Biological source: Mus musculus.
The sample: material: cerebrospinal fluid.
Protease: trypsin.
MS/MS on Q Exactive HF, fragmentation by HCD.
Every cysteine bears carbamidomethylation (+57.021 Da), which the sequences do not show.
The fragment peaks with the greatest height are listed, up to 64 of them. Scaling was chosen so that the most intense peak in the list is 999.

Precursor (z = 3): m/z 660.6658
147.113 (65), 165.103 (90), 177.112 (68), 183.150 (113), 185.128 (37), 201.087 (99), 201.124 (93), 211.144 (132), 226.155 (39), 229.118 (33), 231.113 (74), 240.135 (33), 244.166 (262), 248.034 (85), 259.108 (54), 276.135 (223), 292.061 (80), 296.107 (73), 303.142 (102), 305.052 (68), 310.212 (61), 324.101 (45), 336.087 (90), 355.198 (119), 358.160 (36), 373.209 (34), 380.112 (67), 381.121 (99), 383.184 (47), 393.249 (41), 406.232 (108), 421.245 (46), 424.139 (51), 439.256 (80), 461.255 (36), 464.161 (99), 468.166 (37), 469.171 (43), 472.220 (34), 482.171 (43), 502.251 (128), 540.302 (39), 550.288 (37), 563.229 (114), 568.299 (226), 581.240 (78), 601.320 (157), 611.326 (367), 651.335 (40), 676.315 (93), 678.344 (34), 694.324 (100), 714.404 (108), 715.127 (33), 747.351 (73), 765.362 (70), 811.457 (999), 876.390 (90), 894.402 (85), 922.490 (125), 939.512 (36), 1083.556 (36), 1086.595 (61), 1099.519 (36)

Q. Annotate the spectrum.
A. 147.113 (y1+) | 183.150 (int(PL-CO)) | 185.128 (int(LA)) | 201.087 (int(AE)) | 201.124 (int(TV)) | 211.144 (int(PL)) | 226.155 (y2-H2O+) | 229.118 (int(VE)) | 244.166 (y2+) | 276.135 (int(FQ)) | 296.107 (a2+) | 310.212 (int(PLV)) | 324.101 (b2+) | 355.198 (y3-H2O+) | 358.160 (int(VEE)) | 373.209 (y3+) | 381.121 (b3+) | 406.232 (y7++) | 439.256 (int(PLVE)) | 461.255 (y8-H2O++) | 464.161 (b4-H2O+) | 482.171 (b4+) | 502.251 (y4+) | 563.229 (b5-H2O+) | 568.299 (int(PLVEE)) | 581.240 (b5+) | 601.320 (y5+) | 676.315 (b6-H2O+) | 694.324 (b6+) | 714.404 (y6+) | 747.351 (b7-H2O+) | 765.362 (b7+) | 811.457 (y7+) | 876.390 (b8-H2O+) | 894.402 (b8+) | 922.490 (y8-NH3+) | 939.512 (y8+) | 1086.595 (y9+)

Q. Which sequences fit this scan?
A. CYGTVLAEFQPLVEEPK
Certainty: secure
Other contenders: none